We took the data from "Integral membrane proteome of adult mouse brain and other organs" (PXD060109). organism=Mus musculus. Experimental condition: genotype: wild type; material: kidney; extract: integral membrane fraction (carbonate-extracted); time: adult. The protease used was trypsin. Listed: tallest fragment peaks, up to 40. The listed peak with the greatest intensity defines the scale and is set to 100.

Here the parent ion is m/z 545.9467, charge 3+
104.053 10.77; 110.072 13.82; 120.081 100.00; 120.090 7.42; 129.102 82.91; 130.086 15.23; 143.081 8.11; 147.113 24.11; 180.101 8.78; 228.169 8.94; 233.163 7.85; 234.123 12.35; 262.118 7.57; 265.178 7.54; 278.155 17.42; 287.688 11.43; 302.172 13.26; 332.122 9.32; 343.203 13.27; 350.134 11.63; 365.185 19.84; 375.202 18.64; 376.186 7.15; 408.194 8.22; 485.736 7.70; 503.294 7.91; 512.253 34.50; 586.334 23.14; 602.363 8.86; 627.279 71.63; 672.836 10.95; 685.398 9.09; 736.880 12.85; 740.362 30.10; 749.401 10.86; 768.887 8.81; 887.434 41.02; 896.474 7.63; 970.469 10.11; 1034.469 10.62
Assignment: VKNFLM[Oxidation]FLDFSMK
Assignment confidence: 0.99
Modified residues: oxidation on M6 | Share of listed intensity explained: 82% | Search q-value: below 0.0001 | Order taken from the database: N3-L5
Peak annotations: imm F = 120.081 | y1-H2O = 129.102 | y5 = 627.279 | y7 = 887.434 | y4 = 512.253 | y6 = 740.362 | y1 = 147.113 | y3 = 365.185 | b6^2 = 375.202 | y2 = 278.155 | y1-NH3 = 130.086 | y12-CH4SO^2 = 736.880 | NF-CO internal = 234.123 | DFS internal = 350.134 | b6 = 749.401 | imm M = 104.053 | y8 = 1034.469 | y8-CH4SO = 970.469 | DFS-H2O internal = 332.122 | b6-CH4SO = 685.398 | b2 = 228.169 | b5 = 602.363 | y12^2 = 768.887 | FLM[Oxidation] internal = 408.194 | KNFL internal = 503.294 | b7 = 896.474 | NF internal = 262.118 | FLD internal = 376.186